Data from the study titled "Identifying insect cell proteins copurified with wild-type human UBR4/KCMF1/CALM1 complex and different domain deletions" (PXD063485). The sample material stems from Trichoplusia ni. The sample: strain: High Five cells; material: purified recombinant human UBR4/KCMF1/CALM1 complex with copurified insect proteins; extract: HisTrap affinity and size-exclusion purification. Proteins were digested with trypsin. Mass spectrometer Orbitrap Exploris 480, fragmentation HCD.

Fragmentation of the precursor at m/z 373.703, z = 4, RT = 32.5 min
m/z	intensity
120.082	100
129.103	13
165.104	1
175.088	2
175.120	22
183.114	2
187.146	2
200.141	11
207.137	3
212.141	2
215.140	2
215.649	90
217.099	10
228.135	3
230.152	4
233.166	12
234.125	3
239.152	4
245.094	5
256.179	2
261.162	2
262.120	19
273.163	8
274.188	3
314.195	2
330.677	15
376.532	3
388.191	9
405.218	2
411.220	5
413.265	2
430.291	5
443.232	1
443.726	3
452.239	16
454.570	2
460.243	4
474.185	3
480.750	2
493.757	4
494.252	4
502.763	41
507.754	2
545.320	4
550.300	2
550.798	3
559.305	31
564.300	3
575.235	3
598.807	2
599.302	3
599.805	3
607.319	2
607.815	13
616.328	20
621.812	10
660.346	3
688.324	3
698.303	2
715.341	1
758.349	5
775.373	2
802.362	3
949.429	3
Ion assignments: 120.082 [imm F], 215.649 [y_3 2+], 502.763 [y_8 2+], 559.305 [y_9 2+], 175.120 [y_1], 616.328 [y_10 2+], 262.120 [internal-FN], 452.239 [y_7 2+], 330.677 [y_5 2+], 607.815 [y_10-NH3 2+], 233.166 [a_2], 200.141 [internal-NL-CO], 388.191 [y_6 2+], 273.163 [y_4 2+], 411.220 [y_10 3+], 758.349 [y_6-NH3], 430.291 [y_3], 460.243 [y_11 3+], 494.252 [y_8-NH3 2+], 230.152 [internal-TK], 493.757 [y_8-H2O 2+], 545.320 [y_4], 550.798 [y_9-NH3 2+], 228.135 [internal-NL], 234.125 [internal-FN-CO], 474.185 [internal-KDDD], 660.346 [y_5], 443.726 [y_7-NH3 2+], 207.137 [y_3-NH3 2+], 550.300 [y_9-H2O 2+], 314.195 [y_2-NH3], 261.162 [b_2], 775.373 [y_6], 607.319 [y_10-H2O 2+], 256.179 [internal-VR], 187.146 [internal-LT-CO], 413.265 [y_3-NH3], 215.140 [internal-LT], 212.141 [internal-TK-H2O], 443.232 [y_7-H2O 2+]
Match: LFNLTKDDDVRR [very strong, 99%]
Molecular formula: C64H106N20O21 | Theoretical neutral mass: 1490.7841 Da | Explained intensity: 85% | Bonds covered: 10 of 11 | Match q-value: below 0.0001 | Protein's organism: Trichoplusia ni | Neutral mass: 1490.783 Da | Residues whose order the peaks leave open: V10-R11